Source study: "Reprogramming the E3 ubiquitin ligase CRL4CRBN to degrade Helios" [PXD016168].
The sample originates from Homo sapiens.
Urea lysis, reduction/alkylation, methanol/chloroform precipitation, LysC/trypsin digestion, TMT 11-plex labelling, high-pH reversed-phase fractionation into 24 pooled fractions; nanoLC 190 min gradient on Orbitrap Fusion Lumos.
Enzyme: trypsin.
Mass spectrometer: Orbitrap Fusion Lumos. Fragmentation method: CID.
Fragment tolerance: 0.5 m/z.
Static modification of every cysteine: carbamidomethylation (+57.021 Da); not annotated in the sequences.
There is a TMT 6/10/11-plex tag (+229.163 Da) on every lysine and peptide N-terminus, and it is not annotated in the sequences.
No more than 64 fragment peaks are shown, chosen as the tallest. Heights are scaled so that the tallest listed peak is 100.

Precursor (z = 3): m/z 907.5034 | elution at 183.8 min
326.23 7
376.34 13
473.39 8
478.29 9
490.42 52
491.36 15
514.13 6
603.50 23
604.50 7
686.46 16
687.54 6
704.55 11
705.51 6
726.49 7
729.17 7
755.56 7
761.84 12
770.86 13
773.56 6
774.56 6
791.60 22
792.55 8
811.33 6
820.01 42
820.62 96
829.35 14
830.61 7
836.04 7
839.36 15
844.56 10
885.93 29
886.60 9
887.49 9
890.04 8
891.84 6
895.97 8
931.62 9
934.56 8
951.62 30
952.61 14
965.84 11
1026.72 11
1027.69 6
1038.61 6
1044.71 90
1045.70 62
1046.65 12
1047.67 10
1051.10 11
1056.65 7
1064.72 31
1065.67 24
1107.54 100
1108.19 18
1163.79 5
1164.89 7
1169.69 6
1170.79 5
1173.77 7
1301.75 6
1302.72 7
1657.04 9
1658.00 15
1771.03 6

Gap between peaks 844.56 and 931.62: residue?
Taking the difference yields 87.06, in agreement with serine (S), residue mass 87.03.

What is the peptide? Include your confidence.
1. NQTLSASLPLDSTVICSTINK	0.99

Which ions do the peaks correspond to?
1107.54 -> b(19)-H2O++; 1044.71 -> b(8); 1045.70 -> b(8) iso1; 490.42 -> y(2); 820.01 -> b(14)-H2O++; 1064.72 -> y(7); 951.62 -> y(6); 885.93 -> b(15)++; 1065.67 -> y(7) iso1; 603.50 -> y(3); 791.60 -> y(5); 686.46 -> b(4); 839.36 -> y(13)++; 491.36 -> y(2) iso1; 952.61 -> y(6) iso1; 829.35 -> b(14)++; 376.34 -> y(1); 965.84 -> b(16)++ or y(16)-H2O++; 704.55 -> y(4); 1026.72 -> b(8)-H2O; 844.56 -> b(6); 931.62 -> b(7); 886.60 -> y(14)-H2O++; 1657.04 -> b(14); 895.97 -> y(14)++; 473.39 -> y(2)-NH3; 934.56 -> y(6)-NH3; 792.55 -> y(5) iso1; 729.17 -> b(12)++; 755.56 -> b(5)-H2O; 604.50 -> y(3) iso1; 774.56 -> y(5)-NH3; 705.51 -> y(4) iso1; 1163.79 -> y(8)